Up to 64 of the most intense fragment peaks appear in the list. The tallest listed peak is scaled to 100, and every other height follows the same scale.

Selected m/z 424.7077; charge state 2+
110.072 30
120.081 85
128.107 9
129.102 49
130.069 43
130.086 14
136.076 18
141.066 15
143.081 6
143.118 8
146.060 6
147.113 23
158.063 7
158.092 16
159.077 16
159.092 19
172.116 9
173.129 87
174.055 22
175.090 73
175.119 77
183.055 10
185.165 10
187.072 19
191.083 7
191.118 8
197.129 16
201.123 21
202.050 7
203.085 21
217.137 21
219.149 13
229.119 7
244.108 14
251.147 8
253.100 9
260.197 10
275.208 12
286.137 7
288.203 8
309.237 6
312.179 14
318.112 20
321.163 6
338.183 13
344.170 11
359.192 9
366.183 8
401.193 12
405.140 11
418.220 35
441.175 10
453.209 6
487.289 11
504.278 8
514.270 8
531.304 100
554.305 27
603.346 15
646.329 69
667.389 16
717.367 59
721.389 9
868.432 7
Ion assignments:
y1: 175.12
y3: 418.22
y4: 531.30
y5: 646.33
y6: 717.37
b2: 203.09
b3: 318.11
y1-NH3: 158.09
y2-NH3: 344.17
y3-NH3: 401.19
a2: 175.09
internal-DLG: 286.14
imm(W): 159.09
Possible peptides:
1. MADLGWR, 0.98
Mods: none; Chemical formula: C37H57N11O10S; Monoisotopic mass: 847.4011 Da; Share of listed intensity explained: 38%; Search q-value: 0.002; Neutral mass: 847.401 Da; Residues whose order the peaks leave open: G5-W6

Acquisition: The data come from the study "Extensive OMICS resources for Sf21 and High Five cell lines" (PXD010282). The study's record names Spodoptera frugiperda and Trichoplusia ni. The digestion used trypsin. Charge deconvolution was applied to those fragments whose charge was readable.